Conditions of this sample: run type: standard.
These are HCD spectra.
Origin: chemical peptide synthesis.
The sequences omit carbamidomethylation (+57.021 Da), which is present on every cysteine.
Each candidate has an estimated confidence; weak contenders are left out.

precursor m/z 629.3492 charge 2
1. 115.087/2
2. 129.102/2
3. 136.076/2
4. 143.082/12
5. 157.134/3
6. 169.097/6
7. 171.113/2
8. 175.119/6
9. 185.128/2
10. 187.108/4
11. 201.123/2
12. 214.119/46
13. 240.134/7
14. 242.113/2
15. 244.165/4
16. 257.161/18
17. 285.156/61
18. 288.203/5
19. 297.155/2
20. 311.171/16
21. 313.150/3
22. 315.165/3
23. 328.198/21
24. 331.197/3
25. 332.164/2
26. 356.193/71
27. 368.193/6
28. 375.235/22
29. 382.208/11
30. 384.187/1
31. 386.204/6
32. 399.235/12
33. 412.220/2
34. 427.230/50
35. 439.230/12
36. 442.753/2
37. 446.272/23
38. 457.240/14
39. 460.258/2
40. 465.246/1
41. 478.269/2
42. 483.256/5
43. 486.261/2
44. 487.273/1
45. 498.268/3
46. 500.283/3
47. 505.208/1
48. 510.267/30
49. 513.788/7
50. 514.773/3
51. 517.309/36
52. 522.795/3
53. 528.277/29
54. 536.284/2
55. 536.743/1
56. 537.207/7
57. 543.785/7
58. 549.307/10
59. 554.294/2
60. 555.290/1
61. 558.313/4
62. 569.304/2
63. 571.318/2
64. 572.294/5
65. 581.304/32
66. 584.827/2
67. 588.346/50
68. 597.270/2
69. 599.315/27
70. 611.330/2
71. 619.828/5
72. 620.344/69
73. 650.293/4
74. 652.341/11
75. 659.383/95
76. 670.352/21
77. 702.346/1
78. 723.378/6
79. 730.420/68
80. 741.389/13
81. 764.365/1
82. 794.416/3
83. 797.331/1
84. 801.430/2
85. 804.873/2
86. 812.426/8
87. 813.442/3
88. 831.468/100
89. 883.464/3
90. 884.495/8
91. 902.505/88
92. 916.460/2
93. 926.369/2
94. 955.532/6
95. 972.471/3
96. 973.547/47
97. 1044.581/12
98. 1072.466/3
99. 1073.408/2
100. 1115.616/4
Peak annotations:
831.468  y9
659.383  y7
902.505  y10
356.193  b5
620.344  prec-H2O++
730.420  y8
285.156  b4
427.230  b6
588.346  y6
973.547  y11
214.119  b3
517.309  y5
581.304  b8-H2O
510.267  b7-H2O
528.277  b7
599.315  b8
446.272  y4
375.235  y3
328.198  a5
670.352  b9
257.161  a4
741.389  b10
399.235  a6
1044.581  y12
143.082  b2
652.341  b9-H2O
549.307  y13-H2O++
812.426  b11
884.495  y10-H2O
513.788  y12-H2O++
723.378  b10-H2O
175.119  y1
955.532  y11-H2O
288.203  y2
1115.616  y13
558.313  y13++
883.464  b12
500.283  y5-NH3
315.165  int. AAAT
522.795  y12++
794.416  b11-H2O
115.087  a2
584.827  y14-H2O++
478.269  y11-H2O++
201.123  int. SI
571.318  y6-NH3
442.753  y10-H2O++
487.273  y11++
Sequence: AAAAAATAAAAASIR 0.99
Calculated monoisotopic mass: 1256.6837 Da | Share of listed intensity explained: 86% | Cleavages seen: 13 of 14 | Measured neutral mass: 1256.684 Da | Order taken from the database: none